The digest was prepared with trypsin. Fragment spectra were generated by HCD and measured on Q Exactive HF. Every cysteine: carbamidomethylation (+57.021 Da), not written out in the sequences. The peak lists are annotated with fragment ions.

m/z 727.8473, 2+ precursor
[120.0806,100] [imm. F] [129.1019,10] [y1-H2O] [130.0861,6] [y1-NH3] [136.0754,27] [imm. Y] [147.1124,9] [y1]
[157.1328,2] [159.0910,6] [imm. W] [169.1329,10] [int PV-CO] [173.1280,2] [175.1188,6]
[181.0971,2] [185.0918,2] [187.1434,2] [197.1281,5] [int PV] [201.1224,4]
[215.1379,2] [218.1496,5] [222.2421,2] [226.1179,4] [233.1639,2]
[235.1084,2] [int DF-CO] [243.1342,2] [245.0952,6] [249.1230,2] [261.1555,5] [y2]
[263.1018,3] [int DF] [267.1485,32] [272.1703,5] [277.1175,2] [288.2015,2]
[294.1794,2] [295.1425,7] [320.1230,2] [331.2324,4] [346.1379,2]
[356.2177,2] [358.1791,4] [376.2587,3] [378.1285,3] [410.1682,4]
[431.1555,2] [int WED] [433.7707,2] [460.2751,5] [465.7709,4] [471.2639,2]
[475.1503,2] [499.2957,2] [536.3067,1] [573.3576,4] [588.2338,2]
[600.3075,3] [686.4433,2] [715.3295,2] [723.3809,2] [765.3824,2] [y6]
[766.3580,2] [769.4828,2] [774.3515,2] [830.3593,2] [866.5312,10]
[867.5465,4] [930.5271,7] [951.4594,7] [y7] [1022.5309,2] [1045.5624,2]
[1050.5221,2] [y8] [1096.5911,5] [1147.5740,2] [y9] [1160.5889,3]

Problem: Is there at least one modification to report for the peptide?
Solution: Nope.

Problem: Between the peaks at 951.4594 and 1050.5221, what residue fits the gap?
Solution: The two peaks differ by 99.0627; this matches valine (V), residue mass 99.0684.

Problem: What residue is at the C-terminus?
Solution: Lysine, written K.

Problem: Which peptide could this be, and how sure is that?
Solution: {"GSYPVWEDFINK": 0.99}

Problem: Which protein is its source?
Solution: Protein MTSS 1 (Mtss1, Q8R1S4), residues 25 to 36.

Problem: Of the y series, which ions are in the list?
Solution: y1, y2, y6, y7, y8 and y9.

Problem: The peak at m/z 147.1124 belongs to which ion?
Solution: Peak at m/z 147.1124, assigned y1: the last residue (K), charge 1+.

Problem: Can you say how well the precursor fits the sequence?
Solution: The m/z should be 727.8512 in theory, so the error is -5.3 ppm.